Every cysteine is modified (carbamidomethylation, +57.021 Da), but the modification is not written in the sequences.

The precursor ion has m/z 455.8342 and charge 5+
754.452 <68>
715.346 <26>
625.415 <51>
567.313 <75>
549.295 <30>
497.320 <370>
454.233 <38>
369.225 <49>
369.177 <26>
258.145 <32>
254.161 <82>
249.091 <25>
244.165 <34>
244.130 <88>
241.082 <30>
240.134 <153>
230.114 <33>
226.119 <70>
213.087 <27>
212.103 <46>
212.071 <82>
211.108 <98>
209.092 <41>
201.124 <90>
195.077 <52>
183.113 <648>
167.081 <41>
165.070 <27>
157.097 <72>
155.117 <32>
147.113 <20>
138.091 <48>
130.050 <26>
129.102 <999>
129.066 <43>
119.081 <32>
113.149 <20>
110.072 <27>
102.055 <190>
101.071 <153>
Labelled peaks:
| m/z | ion |
|---|---|
| 129.102 | y(1)-H2O |
| 497.320 | y(4) |
| 102.055 | a(1) |
| 101.071 | immonium Q |
| 211.108 | b(2)-H2O |
| 201.124 | a(2) |
| 567.313 | b(5)-H2O |
| 754.452 | y(6) |
| 625.415 | y(5) |
| 369.225 | y(6)-NH3++ |
| 454.233 | b(4)-H2O |
| 244.165 | y(2) |
| 715.346 | b(6)-NH3 |
| 147.113 | y(1) |
Interpretation: EVDKIM[Oxidation]TQM[Oxidation]QEGVEKPRPK
Match confidence: 0.90
Elemental formula: C95H163N27O33S2; Calculated monoisotopic mass: 2274.1348 Da; Explained intensity: 55%; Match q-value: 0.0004; From protein: Transcription termination/antitermination protein NusG (nusG, Q0K601); Taxon: Cupriavidus necator; Residues whose order the peaks leave open: E1-V13, P16-R17

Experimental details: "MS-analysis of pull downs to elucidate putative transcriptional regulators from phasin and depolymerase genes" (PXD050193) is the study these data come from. Sample: Cupriavidus necator H16. Experimental condition: strain: Re2058/pCB113 (derived from H16); material: promoter pull-down eluate from crude protein extract; medium: mineral salts medium with canola oil and urea; treatment: promoter DNA pull-down. The proteins had been digested by trypsin. Run on Q Exactive HF. Peaks come from MaxQuant's processed lists, in which most multiply charged fragments are given as 1+.